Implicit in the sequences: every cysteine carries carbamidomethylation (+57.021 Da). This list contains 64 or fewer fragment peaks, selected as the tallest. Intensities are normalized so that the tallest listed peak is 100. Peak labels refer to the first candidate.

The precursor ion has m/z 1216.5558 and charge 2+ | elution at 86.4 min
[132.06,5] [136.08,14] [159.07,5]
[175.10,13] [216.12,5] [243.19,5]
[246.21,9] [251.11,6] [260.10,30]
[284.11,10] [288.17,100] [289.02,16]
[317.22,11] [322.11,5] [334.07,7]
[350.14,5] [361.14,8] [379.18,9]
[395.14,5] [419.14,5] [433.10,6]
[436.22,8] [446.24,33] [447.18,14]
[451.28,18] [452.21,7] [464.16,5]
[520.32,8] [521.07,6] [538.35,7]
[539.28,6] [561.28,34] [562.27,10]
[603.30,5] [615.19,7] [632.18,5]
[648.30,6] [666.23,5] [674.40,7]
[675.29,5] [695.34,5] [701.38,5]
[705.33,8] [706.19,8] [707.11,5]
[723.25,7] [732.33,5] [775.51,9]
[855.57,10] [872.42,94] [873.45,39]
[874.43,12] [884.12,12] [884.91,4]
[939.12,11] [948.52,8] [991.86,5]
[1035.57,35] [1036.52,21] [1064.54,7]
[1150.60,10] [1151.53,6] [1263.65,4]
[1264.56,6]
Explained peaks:
y1 175.10
y2 246.21
y3 317.22
y4 446.24
y5 561.28
y6 674.40
y7 775.51
y8 872.42
y9 1035.57
y10 1150.60
y11 1263.65
y15^2+ 855.57
y16^2+ 884.12
b2 288.17
b3 451.28
b4 538.35
b5 666.23
b6 723.25
y17-H2O^2+ 939.12
b4-H2O 520.32
b5-H2O 648.30
b6-H2O 705.33
b6-NH3 706.19
b11-H2O 1264.56
a2 260.10
a6 695.34
Imm-Y 136.08
Imm-W 159.07
b3 isotope 452.21
y5 isotope 562.27
y8 isotope 873.45
y9 isotope 1036.52
Top hit: TWYSQGPEGYIDYPTLDEAAR (99%)
Formula: C110H154N26O37
Precursor mass error: +0.1 ppm
Share of listed intensity explained: 73%
Precursor neutral mass: 2431.097 Da

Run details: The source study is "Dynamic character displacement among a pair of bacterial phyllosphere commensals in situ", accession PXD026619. Species in the dataset: Rhizobium sp. Leaf68 and Sphingomonas sp. Leaf257. Digestion enzyme: trypsin. Mass spectrometer Orbitrap Fusion, fragmentation HCD. The fragment scans are low resolution (about ±0.5 m/z).